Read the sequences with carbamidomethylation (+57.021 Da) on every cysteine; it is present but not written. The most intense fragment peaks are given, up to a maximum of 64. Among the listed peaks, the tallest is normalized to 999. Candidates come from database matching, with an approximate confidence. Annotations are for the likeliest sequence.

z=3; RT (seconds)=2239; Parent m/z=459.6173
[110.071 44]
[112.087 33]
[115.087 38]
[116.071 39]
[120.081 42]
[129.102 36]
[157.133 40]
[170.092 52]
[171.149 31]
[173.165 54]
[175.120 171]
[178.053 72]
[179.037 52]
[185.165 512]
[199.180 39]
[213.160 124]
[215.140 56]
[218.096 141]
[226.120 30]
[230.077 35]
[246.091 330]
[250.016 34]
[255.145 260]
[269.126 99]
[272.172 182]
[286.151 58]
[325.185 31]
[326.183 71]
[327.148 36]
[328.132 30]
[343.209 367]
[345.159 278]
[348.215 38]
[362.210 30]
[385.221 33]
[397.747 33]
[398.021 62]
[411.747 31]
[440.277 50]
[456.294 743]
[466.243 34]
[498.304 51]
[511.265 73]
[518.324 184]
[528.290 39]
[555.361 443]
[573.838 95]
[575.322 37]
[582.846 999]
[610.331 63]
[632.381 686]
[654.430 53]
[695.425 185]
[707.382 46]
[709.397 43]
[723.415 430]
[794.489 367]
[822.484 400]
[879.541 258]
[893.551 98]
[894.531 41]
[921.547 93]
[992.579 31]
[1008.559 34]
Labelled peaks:
175.120 → y1 +R
272.172 → y2 +P
343.209 → y3 +A
456.294 → y4 +L
555.361 → y5 +V
654.430 → y6 +V
879.541 → y9 +PGA
440.277 → y9^2+
518.324 → y10^2+ +R
582.846 → y11^2+ +E
632.381 → y12^2+ +V
213.160 → b2 +LV
498.304 → b4 +ER
723.415 → b7 +PGA
362.210 → b7^2+
822.484 → b8 +V
411.747 → b8^2+
921.547 → b9 +V
255.145 → y2-NH3
326.183 → y3-NH3
573.838 → y11-H2O^2+
185.165 → a2
695.425 → a7
794.489 → a8
893.551 → a9
226.120 → internal-PGA
286.151 → internal-ER
325.185 → internal-PGAV
385.221 → internal-VER
112.087 → imm R-NH3
Sequence: LVERPGAVVLAPR (confidence 0.99)
Modifications: none
Formula: C62H109N19O16
Calculated mass: 1375.8300 Da
Precursor error: +0.1 ppm
Cleavages seen: 10 of 12
Neutral mass: 1375.830 Da
Residues whose order the peaks leave open: P5-A7

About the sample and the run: Digestion enzyme: trypsin. Tandem mass spectra were obtained on Q Exactive by means of HCD fragmentation.